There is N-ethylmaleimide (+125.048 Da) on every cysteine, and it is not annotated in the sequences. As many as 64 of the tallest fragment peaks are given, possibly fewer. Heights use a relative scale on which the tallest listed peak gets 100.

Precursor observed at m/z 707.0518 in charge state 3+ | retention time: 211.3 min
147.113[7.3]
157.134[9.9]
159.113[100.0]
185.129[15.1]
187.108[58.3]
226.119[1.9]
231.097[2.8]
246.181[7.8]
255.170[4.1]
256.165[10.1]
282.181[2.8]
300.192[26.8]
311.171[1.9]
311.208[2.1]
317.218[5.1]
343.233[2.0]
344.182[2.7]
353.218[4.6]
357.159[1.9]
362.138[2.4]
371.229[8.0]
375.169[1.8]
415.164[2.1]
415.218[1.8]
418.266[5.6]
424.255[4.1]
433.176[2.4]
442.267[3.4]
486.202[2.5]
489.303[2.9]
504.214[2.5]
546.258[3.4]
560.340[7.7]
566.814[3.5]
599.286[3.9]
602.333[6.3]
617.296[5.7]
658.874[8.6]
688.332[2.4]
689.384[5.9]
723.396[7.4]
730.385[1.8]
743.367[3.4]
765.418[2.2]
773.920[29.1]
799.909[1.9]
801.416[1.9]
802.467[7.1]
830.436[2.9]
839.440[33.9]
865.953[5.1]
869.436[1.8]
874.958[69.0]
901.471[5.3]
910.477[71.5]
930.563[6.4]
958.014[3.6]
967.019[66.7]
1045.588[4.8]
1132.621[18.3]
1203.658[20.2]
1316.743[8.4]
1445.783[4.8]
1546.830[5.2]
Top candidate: SVLAAMTELASDKLEAATAVK, 99%
Mods: none
Molecular formula: C91H159N23O32S
Theoretical neutral mass: 2118.1242 Da
Precursor mass error: +4.4 ppm
Bonds covered: 19 of 20
Protein match: Nuclear pore complex protein Nup154 (Nup154, Q9V463)
Observed mass: 2118.134 Da
Marked peaks:
147.113 y1
246.181 y2
317.218 y3
159.113 y3++
418.266 y4
489.303 y5
560.340 y6
689.384 y7
802.467 y8
930.563 y9
1045.588 y10
1132.621 y11
566.814 y11++
1203.658 y12
602.333 y12++
1316.743 y13
658.874 y13++
1445.783 y14
723.396 y14++
1546.830 y15
773.920 y15++
839.440 y16++
874.958 y17++
910.477 y18++
967.019 y19++
187.108 b2
300.192 b3
371.229 b4
442.267 b5
830.436 y16-H2O++
865.953 y17-H2O++
901.471 y18-H2O++
958.014 y19-H2O++
282.181 b3-H2O
353.218 b4-H2O
424.255 b5-H2O
343.233 a4
157.134 int. LA-CO
185.129 int. LA
231.097 int. TE
256.165 int. LAA
344.182 int. TEL
362.138 int. MTE
375.169 int. AAMT
415.218 int. TELA
433.176 int. AMTE

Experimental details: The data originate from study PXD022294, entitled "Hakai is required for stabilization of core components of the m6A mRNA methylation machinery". The sample comes from Drosophila melanogaster. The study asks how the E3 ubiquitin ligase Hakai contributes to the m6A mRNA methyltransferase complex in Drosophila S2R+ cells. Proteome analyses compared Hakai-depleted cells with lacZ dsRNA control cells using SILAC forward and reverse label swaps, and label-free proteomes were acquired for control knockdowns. The protease used was trypsin. The instrument in this experiment was Q Exactive Plus; ions were fragmented by HCD.